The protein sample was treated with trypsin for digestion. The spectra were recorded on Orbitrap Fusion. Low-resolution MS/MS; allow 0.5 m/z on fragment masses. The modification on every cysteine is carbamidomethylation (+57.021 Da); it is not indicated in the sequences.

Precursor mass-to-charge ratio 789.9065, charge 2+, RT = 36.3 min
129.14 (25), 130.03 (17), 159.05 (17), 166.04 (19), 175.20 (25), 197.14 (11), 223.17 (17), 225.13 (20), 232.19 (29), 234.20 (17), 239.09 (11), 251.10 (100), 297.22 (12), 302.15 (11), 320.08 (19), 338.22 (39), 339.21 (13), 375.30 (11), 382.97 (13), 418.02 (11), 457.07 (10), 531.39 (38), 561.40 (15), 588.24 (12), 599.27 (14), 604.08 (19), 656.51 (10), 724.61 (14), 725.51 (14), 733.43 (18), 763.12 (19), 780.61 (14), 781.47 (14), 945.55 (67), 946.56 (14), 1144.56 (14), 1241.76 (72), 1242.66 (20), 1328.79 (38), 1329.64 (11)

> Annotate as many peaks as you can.
175.20  y1 +R
561.40  y5
733.43  y7 +AT
945.55  y9 +PD
1144.56  y11 +AQ
1241.76  y12 +P
1328.79  y13 +S
251.10  b2 +IH
338.22  b3 +S
724.61  y14-H2O^2
234.20  b2-NH3
223.17  a2
946.56  y9 M+1
1242.66  y12 M+1
1329.64  y13 M+1

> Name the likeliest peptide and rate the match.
{"IHSPAQPDATAMAIR": "very high, 99%"}

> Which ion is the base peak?
The ion b2 gives the peak at m/z 251.10; it corresponds to the first 2 residues (IH), charge 1+.

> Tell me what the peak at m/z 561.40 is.
The ion observed at m/z 561.40 is y5. It represents the last 5 residues (AMAIR), charge 1+.